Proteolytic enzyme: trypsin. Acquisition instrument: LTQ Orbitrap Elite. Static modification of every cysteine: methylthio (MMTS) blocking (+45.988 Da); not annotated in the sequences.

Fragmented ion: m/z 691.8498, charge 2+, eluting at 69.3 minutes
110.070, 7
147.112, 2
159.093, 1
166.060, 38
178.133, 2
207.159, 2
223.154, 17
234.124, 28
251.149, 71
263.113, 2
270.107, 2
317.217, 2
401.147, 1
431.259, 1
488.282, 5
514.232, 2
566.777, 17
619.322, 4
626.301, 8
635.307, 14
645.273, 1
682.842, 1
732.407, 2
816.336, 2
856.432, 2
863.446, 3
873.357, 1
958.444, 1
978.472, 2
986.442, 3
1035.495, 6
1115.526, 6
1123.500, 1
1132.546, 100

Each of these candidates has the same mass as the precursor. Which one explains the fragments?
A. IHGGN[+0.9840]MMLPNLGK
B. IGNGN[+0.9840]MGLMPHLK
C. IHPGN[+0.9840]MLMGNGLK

C
How many b and y ions match? 7 for A, 5 for B and 14 for C.

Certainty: firm
Peak identities: 110.070 [immonium H] | 147.112 [y1] | 223.154 [a2] | 251.149 [b2] | 270.107 [int. PGN[+0.9840]] | 317.217 [y3] | 401.147 [int. PGN[+0.9840]M] | 431.259 [y4] | 488.282 [y5] | 514.232 [int. PGN[+0.9840]ML] | 566.777 [y11^2] | 619.322 [y6] | 635.307 [y12^2] | 645.273 [int. PGN[+0.9840]MLM] | 682.842 [prec-H2O^2] | 732.407 [y7] | 863.446 [y8] | 978.472 [y9] | 1035.495 [y10] | 1115.526 [y11-NH3] | 1123.500 [b11] | 1132.546 [y11]